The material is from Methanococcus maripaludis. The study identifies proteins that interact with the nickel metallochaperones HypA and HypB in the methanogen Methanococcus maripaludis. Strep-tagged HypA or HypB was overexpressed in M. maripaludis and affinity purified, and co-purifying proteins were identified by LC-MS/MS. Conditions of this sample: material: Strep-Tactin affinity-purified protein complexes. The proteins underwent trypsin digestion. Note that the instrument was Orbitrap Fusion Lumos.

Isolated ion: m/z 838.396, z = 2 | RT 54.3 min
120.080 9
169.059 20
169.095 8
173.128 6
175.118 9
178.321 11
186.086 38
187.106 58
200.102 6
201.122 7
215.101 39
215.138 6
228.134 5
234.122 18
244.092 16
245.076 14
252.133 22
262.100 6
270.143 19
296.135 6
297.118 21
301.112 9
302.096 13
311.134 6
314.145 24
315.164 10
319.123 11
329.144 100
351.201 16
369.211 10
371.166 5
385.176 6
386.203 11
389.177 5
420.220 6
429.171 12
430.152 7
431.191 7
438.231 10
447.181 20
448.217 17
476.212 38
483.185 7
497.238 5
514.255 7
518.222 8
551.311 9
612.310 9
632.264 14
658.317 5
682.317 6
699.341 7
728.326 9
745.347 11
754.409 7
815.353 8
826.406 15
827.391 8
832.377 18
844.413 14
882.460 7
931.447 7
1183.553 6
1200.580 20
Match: DVNFPATVSINAQGQD (0.99)
Chemical formula: C71H110N20O27; Share of listed intensity explained: 76%; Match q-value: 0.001; Precursor neutral mass: 1674.777 Da
Peak assignments: 120.080: imm F, 169.095: int. PA, 173.128: int. TV-CO, 186.086: int. NA, 187.106: a2, 200.102: int. AQ, 201.122: int. TV, 215.101: b2, 228.134: int. IN, 244.092: y2-H2O, 245.076: y2-NH3, 252.133: int. PAT-H2O, 262.100: y2, 270.143: int. PAT, 301.112: y3-H2O, 302.096: y3-NH3, 311.134: b3-H2O, 314.145: int. NAQ, 315.164: int. SIN, 319.123: y3, 329.144: b3, 369.211: int. PATV, 371.166: int. NAQG, 386.203: int. SINA, 429.171: y4-H2O, 430.152: y4-NH3, 447.181: y4, 448.217: a4, 476.212: b4, 518.222: y5, 632.264: y6, 728.326: b7-NH3, 745.347: b7, 815.353: y8-NH3, 826.406: b8-H2O, 827.391: b8-NH3, 832.377: y8, 844.413: b8, 931.447: b9, 1183.553: y12-NH3, 1200.580: y12